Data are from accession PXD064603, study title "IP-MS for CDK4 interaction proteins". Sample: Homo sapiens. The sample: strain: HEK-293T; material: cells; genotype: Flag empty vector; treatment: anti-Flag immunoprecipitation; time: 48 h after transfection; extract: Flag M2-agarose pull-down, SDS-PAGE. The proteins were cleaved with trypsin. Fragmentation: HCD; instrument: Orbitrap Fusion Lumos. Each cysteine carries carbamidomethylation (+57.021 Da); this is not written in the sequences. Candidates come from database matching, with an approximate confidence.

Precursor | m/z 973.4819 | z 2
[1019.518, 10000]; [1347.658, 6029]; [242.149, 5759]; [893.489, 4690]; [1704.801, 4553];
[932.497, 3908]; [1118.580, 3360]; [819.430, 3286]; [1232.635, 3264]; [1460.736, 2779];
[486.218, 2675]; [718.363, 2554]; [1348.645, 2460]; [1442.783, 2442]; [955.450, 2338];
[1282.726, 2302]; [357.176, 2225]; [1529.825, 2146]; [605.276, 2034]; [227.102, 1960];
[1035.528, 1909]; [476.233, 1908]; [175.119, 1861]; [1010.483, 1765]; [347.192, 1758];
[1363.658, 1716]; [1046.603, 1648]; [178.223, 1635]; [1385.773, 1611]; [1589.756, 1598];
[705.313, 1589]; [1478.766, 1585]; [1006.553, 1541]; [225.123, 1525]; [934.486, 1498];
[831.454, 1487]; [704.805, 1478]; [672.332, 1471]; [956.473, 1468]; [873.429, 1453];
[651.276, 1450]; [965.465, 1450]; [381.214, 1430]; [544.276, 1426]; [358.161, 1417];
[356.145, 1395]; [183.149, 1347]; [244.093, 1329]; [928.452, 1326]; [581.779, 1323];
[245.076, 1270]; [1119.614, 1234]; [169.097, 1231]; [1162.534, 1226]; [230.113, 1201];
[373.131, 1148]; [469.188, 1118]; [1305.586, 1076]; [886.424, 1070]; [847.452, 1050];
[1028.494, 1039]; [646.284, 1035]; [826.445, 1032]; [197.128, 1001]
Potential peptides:
1) LQN[+0.9840]ELDNVSTLLEEAEK 0.99
Modifications: deamidation on N3 | Molecular formula: C82H136N20O34 | Theoretical neutral mass: 1944.9528 Da | Error: -1.8 ppm | Explained intensity: 47% | Bond coverage: 13 of 16 | Organism: Homo sapiens | Observed mass: 1944.949 Da | Stretches of unproven order: L1-Q2, A15-K17
Peak identities:
[1019.518, 10000] y9; [1347.658, 6029] y12; [242.149, 5759] b2; [893.489, 4690] ?; [1704.801, 4553] y15;
[932.497, 3908] y8; [1118.580, 3360] y10; [819.430, 3286] ?; [1232.635, 3264] y11; [1460.736, 2779] y13;
[486.218, 2675] b4; [718.363, 2554] y6; [1348.645, 2460] ?; [1442.783, 2442] ?; [955.450, 2338] ?;
[1282.726, 2302] ?; [357.176, 2225] b3; [1529.825, 2146] ?; [605.276, 2034] y5; [227.102, 1960] ?;
[1035.528, 1909] ?; [476.233, 1908] y4; [175.119, 1861] ?; [1010.483, 1765] ?; [347.192, 1758] y3;
[1363.658, 1716] ?; [1046.603, 1648] ?; [178.223, 1635] ?; [1385.773, 1611] ?; [1589.756, 1598] ?;
[705.313, 1589] ?; [1478.766, 1585] ?; [1006.553, 1541] ?; [225.123, 1525] b2-NH3; [934.486, 1498] ?;
[831.454, 1487] y7; [704.805, 1478] ?; [672.332, 1471] ?; [956.473, 1468] ?; [873.429, 1453] ?;
[651.276, 1450] ?; [965.465, 1450] ?; [381.214, 1430] ?; [544.276, 1426] ?; [358.161, 1417] N[+0.9840]EL internal;
[356.145, 1395] ?; [183.149, 1347] ?; [244.093, 1329] QN[+0.9840] internal; [928.452, 1326] ?; [581.779, 1323] ?;
[245.076, 1270] N[+0.9840]E internal; [1119.614, 1234] ?; [169.097, 1231] ?; [1162.534, 1226] ?; [230.113, 1201] ?;
[373.131, 1148] QN[+0.9840]E internal; [469.188, 1118] b4-NH3; [1305.586, 1076] ?; [886.424, 1070] ?; [847.452, 1050] ?;
[1028.494, 1039] ?; [646.284, 1035] ?; [826.445, 1032] ?; [197.128, 1001] ?